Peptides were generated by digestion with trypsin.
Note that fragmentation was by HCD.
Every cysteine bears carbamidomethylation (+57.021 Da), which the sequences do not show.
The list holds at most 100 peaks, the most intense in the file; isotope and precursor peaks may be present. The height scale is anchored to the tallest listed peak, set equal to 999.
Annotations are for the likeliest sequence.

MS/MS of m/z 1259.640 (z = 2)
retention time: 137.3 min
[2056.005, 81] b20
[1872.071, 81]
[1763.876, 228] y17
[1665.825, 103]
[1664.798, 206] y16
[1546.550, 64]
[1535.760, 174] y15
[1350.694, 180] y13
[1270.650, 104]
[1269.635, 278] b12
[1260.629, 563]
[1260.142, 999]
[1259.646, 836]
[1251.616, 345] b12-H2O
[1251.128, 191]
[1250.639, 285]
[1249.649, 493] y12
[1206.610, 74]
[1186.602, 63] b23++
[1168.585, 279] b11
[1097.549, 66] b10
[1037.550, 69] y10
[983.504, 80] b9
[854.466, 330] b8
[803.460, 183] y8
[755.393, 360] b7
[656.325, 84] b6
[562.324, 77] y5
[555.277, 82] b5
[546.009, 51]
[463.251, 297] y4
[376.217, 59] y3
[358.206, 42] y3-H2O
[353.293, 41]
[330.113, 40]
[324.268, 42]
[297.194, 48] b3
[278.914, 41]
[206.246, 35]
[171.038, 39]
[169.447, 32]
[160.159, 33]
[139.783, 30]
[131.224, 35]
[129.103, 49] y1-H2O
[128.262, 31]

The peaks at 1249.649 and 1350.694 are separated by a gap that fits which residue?
Here the gap is 101.045, a match for threonine (T) with its residue mass of 101.048.

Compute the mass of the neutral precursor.
Result 2517.265 Da; calc: (m/z − 1.00728) × 2.

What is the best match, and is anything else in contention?
PAKEETVVENATPDYAAGLVSTQK (firm)

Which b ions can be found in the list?
b3, b5, b6, b7, b8, b9, b10, b11, b12, b20 and b23.

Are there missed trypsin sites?
1 left uncut: after K3.

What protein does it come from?
Negative elongation factor A (NELFA, Q9H3P2), residues 286 to 309.